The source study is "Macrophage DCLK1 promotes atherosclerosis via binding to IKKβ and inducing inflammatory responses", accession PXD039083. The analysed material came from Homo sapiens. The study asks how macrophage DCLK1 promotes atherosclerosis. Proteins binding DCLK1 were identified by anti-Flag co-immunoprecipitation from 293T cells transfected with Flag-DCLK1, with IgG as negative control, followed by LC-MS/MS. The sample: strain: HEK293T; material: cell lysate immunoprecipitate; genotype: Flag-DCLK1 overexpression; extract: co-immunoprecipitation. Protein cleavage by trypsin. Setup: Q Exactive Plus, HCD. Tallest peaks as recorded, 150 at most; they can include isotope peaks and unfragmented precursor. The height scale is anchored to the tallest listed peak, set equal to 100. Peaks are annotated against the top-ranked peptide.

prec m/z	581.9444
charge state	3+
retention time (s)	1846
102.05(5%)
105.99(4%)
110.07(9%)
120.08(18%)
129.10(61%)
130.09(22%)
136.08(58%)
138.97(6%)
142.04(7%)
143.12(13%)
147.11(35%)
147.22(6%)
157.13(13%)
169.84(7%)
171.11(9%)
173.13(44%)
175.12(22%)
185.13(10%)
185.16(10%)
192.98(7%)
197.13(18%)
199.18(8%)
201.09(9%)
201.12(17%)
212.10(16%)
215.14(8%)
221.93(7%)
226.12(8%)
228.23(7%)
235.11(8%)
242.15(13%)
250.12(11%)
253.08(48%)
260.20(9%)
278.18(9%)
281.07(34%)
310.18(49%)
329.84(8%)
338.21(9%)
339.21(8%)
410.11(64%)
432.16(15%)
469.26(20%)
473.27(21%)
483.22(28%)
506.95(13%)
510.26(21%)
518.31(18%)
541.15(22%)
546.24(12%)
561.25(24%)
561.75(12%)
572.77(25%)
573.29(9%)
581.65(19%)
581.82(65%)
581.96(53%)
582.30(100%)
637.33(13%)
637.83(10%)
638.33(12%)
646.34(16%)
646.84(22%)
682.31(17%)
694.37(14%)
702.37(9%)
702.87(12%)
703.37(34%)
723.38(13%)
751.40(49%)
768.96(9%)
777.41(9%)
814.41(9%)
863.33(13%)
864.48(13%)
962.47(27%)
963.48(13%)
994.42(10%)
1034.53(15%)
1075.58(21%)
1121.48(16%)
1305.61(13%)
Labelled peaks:
147.11,y1 +K
310.18,y2 +Y
510.26,y4 +AE
694.37,y6 +AI
751.40,y7 +G
864.48,y8 +L
1075.58,y10 +PN
281.07,b2 +C[Pyro-carbamidomethyl]H
410.11,b3 +E
541.15,b4 +M
1121.48,b10
561.25,b10++
1305.61,b12 +IA
129.10,y1-H2O
130.09,y1-NH3
723.38,y13-H2O++
863.33,b7-NH3
432.16,b7-NH3++
253.08,a2
143.12,LG-CO internal
157.13,AI-CO internal
171.11,LG internal
185.13,AI internal
201.09,AE internal
212.10,PN internal
242.15,LGA internal
102.05,immonium E
110.07,immonium H
136.08,immonium Y
561.75,b10++ isotope
Rank 1: C[Pyro-carbamidomethyl]HEMKPNLGAIAEYK - likely
Neutral mass: 1742.811 Da